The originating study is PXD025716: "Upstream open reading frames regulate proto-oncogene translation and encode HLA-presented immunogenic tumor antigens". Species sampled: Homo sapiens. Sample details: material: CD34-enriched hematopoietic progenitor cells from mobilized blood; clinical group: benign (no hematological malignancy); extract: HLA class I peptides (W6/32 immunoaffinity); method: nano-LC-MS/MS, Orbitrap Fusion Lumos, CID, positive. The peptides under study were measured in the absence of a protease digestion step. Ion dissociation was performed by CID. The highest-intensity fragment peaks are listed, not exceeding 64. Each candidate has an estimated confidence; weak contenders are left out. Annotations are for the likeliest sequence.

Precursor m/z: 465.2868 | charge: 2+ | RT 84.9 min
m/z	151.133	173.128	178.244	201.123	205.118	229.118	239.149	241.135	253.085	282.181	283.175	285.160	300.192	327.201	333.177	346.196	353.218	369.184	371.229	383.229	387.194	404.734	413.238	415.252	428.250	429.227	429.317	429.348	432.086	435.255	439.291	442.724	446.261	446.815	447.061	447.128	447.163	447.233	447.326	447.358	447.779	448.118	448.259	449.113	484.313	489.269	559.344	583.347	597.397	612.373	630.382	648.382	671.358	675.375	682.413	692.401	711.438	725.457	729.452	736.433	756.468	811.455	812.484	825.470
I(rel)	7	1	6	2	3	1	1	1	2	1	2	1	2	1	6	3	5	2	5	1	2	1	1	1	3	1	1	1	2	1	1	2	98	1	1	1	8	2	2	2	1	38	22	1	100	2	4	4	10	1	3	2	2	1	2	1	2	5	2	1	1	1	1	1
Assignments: 205.118 -> y2, 333.177 -> y3, 446.261 -> y4, 559.344 -> y5, 630.382 -> y6, 729.452 -> y7, 201.123 -> b2, 300.192 -> b3, 371.229 -> b4, 484.313 -> b5, 597.397 -> b6, 725.457 -> b7, 812.484 -> b8, 428.250 -> y4-18, 612.373 -> y6-18, 711.438 -> y7-18, 282.181 -> b3-18, 353.218 -> b4-18, 173.128 -> a2
Interpretation: SLVAILQSV
Confidence: 0.99
Modified residues: none
Molecular formula: C42H76N10O13
Theoretical neutral mass: 928.5593 Da
Mass error: -0.3 ppm
Explained intensity: 64%
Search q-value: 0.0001
Organism: Homo sapiens
Neutral mass: 928.559 Da
Stretches of unproven order: S1-L2